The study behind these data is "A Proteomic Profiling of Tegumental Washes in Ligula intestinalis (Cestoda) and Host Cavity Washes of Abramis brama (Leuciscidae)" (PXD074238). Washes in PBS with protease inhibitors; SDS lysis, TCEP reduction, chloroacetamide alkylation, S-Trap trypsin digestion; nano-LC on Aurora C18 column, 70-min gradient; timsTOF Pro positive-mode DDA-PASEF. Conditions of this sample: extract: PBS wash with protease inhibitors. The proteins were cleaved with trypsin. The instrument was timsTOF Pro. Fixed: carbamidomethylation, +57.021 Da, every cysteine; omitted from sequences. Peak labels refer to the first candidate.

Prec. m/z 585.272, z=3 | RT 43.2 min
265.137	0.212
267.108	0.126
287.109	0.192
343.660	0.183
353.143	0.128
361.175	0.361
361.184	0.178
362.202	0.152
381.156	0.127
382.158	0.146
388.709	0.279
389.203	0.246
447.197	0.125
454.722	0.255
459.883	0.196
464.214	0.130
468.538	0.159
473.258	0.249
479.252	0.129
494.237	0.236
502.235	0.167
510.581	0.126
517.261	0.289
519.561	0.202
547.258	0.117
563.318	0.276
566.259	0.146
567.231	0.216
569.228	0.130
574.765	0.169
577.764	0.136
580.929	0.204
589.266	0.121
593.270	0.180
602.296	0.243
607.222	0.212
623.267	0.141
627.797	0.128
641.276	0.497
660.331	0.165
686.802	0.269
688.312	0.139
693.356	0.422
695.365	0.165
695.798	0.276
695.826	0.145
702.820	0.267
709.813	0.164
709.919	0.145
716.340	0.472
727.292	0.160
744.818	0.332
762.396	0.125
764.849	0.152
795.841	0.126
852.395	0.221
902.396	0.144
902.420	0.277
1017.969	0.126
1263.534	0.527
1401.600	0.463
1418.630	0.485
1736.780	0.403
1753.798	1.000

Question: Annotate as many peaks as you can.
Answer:
- 1753.798: precursor
- 1263.534: b10-H2O
- 641.276: b10²⁺
- 1418.630: b11
- 716.340: y6
- 1401.600: b11-NH3
- 744.818: y12²⁺
- 517.261: b4
- 902.420: y7
- 473.258: y4
- 602.296: y5
- 494.237: NEHL internal
- 852.395: b7
- 567.231: WNEH internal
- 361.184: b6²⁺
- 709.813: b11²⁺
- 381.156: NEH internal

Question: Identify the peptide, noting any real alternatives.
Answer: KHNHGFMWNEHLGF
Certainty: near certain, 99%

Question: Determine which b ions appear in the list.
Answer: b4, b6, b7, b10 and b11.

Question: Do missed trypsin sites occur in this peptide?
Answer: n = 1; after K1.